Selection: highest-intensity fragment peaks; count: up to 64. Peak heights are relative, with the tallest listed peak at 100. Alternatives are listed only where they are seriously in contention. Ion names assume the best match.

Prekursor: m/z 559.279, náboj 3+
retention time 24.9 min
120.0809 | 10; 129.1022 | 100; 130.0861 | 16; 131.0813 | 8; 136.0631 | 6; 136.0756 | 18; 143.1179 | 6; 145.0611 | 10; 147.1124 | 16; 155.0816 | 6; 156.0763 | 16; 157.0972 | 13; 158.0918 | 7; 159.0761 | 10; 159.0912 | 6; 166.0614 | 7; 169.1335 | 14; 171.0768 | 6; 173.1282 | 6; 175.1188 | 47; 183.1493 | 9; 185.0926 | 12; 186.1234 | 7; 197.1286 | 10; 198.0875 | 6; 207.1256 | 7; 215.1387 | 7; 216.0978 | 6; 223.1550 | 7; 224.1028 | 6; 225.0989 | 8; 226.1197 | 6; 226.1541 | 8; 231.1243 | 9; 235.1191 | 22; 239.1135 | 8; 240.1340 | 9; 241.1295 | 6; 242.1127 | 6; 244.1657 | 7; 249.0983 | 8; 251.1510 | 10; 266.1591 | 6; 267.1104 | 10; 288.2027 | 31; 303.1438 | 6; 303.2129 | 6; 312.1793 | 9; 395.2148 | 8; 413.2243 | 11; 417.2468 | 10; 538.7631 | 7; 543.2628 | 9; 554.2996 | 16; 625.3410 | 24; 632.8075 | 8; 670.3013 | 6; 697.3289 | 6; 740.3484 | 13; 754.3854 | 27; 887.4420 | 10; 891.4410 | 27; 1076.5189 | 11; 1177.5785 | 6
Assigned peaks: y1 +R at 175.1188; y2 +L at 288.2027; y3 +E at 417.2468; y4 +H at 554.2996; y5 +A at 625.3410; y6 +E at 754.3854; y7 +H at 891.4410; y9 +GQ at 1076.5189; y9 2+ at 538.7631; y10 +T at 1177.5785; y11 2+ +S at 632.8075; y14 2+ +SGA at 740.3484; b2 +VP at 197.1286; y1-NH3 at 158.0918; a2 at 169.1335; internal-SGA-H2O at 198.0875; internal-SGA at 216.0978; internal-PSG-H2O at 224.1028; internal-PSG at 242.1127
ID: VPSGASTGQHEAHELR
P(correct): 99%
PTMs: none; Calculated mass: 1674.8074 Da; Share of listed intensity explained: 36%; Backbone bonds with an ion: 11 of 15; Precursor neutral mass: 1674.815 Da

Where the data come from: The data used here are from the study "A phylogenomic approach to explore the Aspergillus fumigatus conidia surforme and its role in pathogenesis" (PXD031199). Sample conditions: material: conidial surface peptides (trypsin shaving); medium: potato dextrose agar. For digestion, trypsin was used. Instrument used: Q Exactive HF.